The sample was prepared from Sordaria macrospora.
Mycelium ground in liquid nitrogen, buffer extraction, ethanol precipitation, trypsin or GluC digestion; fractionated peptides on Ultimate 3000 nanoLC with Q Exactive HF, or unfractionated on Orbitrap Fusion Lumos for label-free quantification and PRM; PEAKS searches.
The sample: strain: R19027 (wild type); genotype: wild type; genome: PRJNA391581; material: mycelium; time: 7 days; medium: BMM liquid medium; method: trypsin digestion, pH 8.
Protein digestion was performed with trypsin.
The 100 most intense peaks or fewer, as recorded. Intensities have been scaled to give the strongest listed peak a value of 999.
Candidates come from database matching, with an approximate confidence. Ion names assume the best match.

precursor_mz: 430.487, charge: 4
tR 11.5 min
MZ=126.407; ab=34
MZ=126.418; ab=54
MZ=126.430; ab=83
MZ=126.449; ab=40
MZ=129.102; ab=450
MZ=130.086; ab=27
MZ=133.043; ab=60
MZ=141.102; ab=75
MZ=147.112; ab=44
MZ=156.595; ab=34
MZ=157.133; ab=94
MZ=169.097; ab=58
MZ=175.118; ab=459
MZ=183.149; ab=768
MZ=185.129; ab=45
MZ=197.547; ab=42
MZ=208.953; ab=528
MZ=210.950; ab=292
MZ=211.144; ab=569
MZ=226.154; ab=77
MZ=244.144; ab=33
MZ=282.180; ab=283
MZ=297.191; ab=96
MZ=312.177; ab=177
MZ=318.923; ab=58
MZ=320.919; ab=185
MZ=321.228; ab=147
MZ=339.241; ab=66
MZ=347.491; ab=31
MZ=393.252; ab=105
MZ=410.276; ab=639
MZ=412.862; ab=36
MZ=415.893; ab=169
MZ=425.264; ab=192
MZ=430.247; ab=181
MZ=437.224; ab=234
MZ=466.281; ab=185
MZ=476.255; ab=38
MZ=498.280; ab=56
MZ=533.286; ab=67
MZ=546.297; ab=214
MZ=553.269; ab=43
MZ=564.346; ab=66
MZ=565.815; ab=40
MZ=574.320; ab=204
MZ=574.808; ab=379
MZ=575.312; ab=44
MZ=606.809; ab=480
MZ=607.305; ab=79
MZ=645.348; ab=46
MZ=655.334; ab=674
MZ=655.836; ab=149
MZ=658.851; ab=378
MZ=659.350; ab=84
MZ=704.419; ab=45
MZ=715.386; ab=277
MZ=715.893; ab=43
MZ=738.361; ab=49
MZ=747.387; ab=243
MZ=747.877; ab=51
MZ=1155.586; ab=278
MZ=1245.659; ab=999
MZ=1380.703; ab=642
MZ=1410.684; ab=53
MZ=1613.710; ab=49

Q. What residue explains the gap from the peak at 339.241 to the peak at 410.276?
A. Subtraction gives 71.035, which matches the residue mass of alanine (A) (71.037).

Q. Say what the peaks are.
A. 175.118 y1 +R, 312.177 y2 +H, 156.595 y2^2, 425.264 y3 +I, 498.280 y8^2, 1155.586 y9 +C(+57.02), 606.809 y10^2 +G, 655.334 y11^2 +P, 437.224 y11^3, 1380.703 y12 +A, 747.387 y13^2 +L, 226.154 b2 +KP, 339.241 b3 +L, 410.276 b4 +A, 564.346 b6 +PG, 476.255 b9^2 +C(+57.02)AR, 574.320 b11^2 +PV, 704.419 y6-CH4SO, 466.281 y8-CH4SO^2, 574.808 y10-CH4SO^2, 1245.659 y11-CH4SO, 321.228 b3-H2O, 393.252 b4-NH3, 565.815 b11-NH3^2, 141.102 int AP-CO, 157.133 int LA-CO, 169.097 int AP, 183.149 int PL-CO, 185.129 int LA, 211.144 int PL, 282.180 int PLA, 133.043 imm. C(cam), 575.312 y10-CH4SO^2 M+1, 607.305 y10^2 M+1, 655.836 y11^2 M+1

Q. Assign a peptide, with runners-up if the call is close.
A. KPLAPGC(+57.02)ARPVM(+15.99)IHR
How sure: very strong

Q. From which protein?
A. threonine--tRNA ligase (SMACR_03505, A0A8S8ZFC1), residues 623 to 637.

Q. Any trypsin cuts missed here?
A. Zero missed sites.